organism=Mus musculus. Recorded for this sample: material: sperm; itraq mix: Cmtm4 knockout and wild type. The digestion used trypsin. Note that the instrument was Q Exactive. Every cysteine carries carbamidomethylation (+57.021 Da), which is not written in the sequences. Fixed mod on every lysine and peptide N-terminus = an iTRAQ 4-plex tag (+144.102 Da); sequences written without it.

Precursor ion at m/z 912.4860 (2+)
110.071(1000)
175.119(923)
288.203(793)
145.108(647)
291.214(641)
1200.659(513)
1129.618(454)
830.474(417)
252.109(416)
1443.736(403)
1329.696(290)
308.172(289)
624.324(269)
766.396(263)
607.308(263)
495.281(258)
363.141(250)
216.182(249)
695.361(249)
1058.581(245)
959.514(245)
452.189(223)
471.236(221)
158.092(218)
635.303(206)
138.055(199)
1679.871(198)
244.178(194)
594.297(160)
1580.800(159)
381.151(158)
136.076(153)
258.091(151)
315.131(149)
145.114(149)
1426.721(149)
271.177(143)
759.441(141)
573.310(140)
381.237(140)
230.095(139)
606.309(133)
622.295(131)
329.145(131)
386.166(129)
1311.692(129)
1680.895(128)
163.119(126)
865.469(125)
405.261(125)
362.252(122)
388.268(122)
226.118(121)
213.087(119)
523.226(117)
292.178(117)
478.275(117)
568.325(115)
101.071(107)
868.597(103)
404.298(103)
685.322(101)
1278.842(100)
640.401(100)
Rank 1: VHNEAAVEAQITELR
Chance of being right: 99%
Close rivals: nothing close
Elemental formula: C75[13C]3H130N23[15N]O26
Calculated monoisotopic mass: 1822.9659 Da
Mass error: -4.6 ppm
Matched intensity: 68%
From protein: Coiled-coil domain-containing protein 183 (Ccdc183, A2AJB1)
Position in protein: 3-17
Precursor neutral mass: 1822.957 Da
Stretches of unproven order: Q10-E13
Annotation: 101.07 -> imm. Q, 110.07 -> imm. H, 145.11 -> cleaved tag, 158.09 -> y1-NH3, 175.12 -> y1, 216.18 -> a1, 244.18 -> b1, 252.11 -> internal HN, 271.18 -> y2-NH3, 288.20 -> y2, 315.13 -> internal NEA, 329.15 -> internal EAQ, 363.14 -> internal HNE-H2O, 381.15 -> internal HNE, 381.24 -> b2, 386.17 -> internal NEAA, 452.19 -> internal HNEA, 495.28 -> b3, 606.31 -> b4-H2O, 624.32 -> b4, 695.36 -> b5, 759.44 -> y6, 766.40 -> b6, 830.47 -> y7, 865.47 -> b7, 959.51 -> y8, 1058.58 -> y9, 1129.62 -> y10, 1200.66 -> y11, 1311.69 -> y12-H2O, 1329.70 -> y12, 1426.72 -> y13-NH3, 1443.74 -> y13, 1580.80 -> y14